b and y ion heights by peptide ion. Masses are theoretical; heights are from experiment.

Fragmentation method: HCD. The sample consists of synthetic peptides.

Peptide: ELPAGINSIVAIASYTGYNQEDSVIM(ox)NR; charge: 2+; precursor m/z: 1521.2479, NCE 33
175.119	56	y1
243.134	35	b2
436.197	43	y3
468.245	60	b5
549.281	37	y4
581.329	61	b6
735.382	100	y6
782.404	50	b8
994.557	26	b10
1065.594	48	b11
1221.553	32	y10
1441.638	33	y12
1542.685	24	y13
1792.781	51	y15
1863.818	58	y16

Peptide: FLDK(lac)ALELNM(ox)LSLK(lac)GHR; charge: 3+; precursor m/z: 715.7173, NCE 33
175.119	100	y1
261.160	31	b2
285.161	3	y4++
312.178	8	y2
369.199	47	y3
376.187	15	b3
385.219	4	y6++
515.279	4	y8++
569.315	34	y4
572.301	8	y9++
576.303	4	b4
628.843	12	y10++
632.318	5	b10++
647.340	13	b5
682.399	29	y5
693.364	7	y11++
732.376	4	b12++
749.906	17	y12++
760.424	6	b6
769.432	85	y6
785.424	16	y13++
882.516	44	y7
885.483	3	y14++
889.467	10	b7
917.487	33	b15++
942.996	11	y15++
999.538	5	y16++
1029.551	16	y8
1143.594	24	y9
1256.678	18	y10
1385.721	15	y11
1498.805	9	y12

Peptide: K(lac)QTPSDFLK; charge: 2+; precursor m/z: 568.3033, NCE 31
147.113	54	y1
260.197	7	y2
329.182	65	b2
407.265	30	y3
430.230	51	b3
522.292	9	y4
609.324	13	y5
614.314	2	b5
706.377	100	y6
729.341	12	b6
807.425	80	y7
935.483	9	y8
989.494	3	b8

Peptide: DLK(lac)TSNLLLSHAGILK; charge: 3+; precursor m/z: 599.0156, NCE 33
147.113	26	y1
187.144	11	y3++
229.118	23	b2
260.197	22	y2
319.703	6	y6++
363.219	7	y7++
373.281	3	y3
419.761	7	y8++
429.234	46	b3
430.302	14	y4
476.303	4	y9++
501.340	26	y5
530.282	4	b4
532.845	5	y10++
579.324	25	b10++
589.866	6	y11++
633.382	21	y12++
638.398	25	y6
683.906	31	y13++
725.430	77	y7
731.357	2	b6
783.964	19	y14++
838.515	100	y8
840.506	3	y15++
844.441	10	b7
951.599	65	y9
957.525	2	b8
1064.683	16	y10
1178.726	10	y11
1265.758	16	y12
1366.805	7	y13

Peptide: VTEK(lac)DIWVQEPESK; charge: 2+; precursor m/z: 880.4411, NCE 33
147.113	100	y1
201.123	64	b2
234.145	19	y2
330.166	16	b3
460.240	50	y4
717.341	25	y6
816.410	28	y7
1002.489	35	y8
1430.716	24	y11

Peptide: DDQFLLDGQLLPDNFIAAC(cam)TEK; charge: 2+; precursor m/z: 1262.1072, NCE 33
147.113	36	y1
231.061	21	b2
359.120	74	b3
506.188	55	b4
537.234	38	y4
608.271	38	y5
679.308	58	y6
792.392	26	y7
1265.583	100	y11

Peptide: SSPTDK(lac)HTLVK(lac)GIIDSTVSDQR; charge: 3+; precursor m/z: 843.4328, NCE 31
175.071	15	b2
175.119	34	y1
272.124	4	b3
303.178	82	y2
373.172	7	b4
418.204	9	y3
505.237	34	y4
520.256	7	b9++
569.791	1	b10++
604.305	30	y5
669.849	14	b11++
688.315	2	b6
695.862	5	y12++
698.359	34	b12++
705.353	22	y6
745.396	4	y13++
754.901	5	b13++
792.385	63	y7
825.374	17	b7
907.412	100	y8
912.473	4	b16++
926.421	7	b8
1012.531	8	b18++
1020.496	76	y9
1021.050	2	y17++
1039.505	9	b9
1113.560	1	b20++
1133.580	9	y10
1138.574	17	b10
1177.590	6	b21++
1177.614	6	y20++
1190.601	28	y11
1338.690	3	b11
1390.717	11	y12
1395.711	17	b12
1489.786	1	y13
1508.796	3	b13
1602.870	1	y14
1703.917	1	y15

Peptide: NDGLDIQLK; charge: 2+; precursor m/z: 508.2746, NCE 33
147.113	33	y1
230.077	84	b2
260.197	37	y2
287.099	30	b3
365.229	1	y6++
388.255	40	y3
400.183	2	b4
501.340	56	y4
515.210	3	b5
616.366	100	y5
729.451	24	y6
786.472	84	y7
901.499	22	y8

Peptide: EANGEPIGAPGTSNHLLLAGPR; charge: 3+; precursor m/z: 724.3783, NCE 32
175.119	13	y1
201.087	7	b2
257.161	1	y5++
272.172	5	y2
315.130	9	b3
329.193	12	y3
372.151	6	b4
400.230	16	y4
438.774	1	y8++
501.194	15	b5
513.314	7	y5
539.312	3	y10++
589.836	5	y11++
626.398	10	y6
666.873	100	y13++
702.391	28	y14++
711.331	1	b7
730.902	53	y15++
739.482	9	y7
787.444	21	y16++
835.970	92	y17++
839.389	3	b9
876.541	9	y8
929.003	7	y19++
936.442	4	b10
950.482	3	b20++
990.584	4	y9
1077.616	14	y10
1094.511	1	b12
1235.686	3	y12
1332.738	65	y13
1403.775	1	y14
1460.797	2	y15